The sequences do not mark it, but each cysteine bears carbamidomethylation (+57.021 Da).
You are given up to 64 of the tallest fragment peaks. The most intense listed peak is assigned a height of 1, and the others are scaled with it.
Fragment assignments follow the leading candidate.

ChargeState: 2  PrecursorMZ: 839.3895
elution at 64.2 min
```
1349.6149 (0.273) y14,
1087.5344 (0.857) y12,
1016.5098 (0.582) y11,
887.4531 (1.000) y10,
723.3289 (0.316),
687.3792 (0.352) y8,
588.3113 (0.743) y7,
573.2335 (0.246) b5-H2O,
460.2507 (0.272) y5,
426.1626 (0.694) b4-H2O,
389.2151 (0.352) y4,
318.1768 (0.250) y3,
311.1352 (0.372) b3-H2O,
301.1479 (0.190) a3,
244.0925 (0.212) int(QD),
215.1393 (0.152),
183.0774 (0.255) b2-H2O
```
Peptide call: EAQDFAEAEVGAAANGK
ID confidence: 99%
Formula: C70H108N20O28
Calculated mass: 1676.7642 Da
Mass error: +0.2 ppm
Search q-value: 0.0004
From protein: Uncharacterized protein (THAPSDRAFT_20810, B8BQT4)
Observed mass: 1676.764 Da
Order taken from the database: E1-Q3, D4-F5, A8-E9, G11-A12, N15-K17

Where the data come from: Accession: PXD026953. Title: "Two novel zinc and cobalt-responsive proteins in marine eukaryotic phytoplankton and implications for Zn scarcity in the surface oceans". The sample: organism: Thalassiosira pseudonana; strain: CCMP1335; material: whole cells; treatment: cobalt added (no zinc); time: log phase; medium: EDTA-buffered trace metal seawater medium. Proteolysis was carried out with trypsin. Recorded on Q Exactive.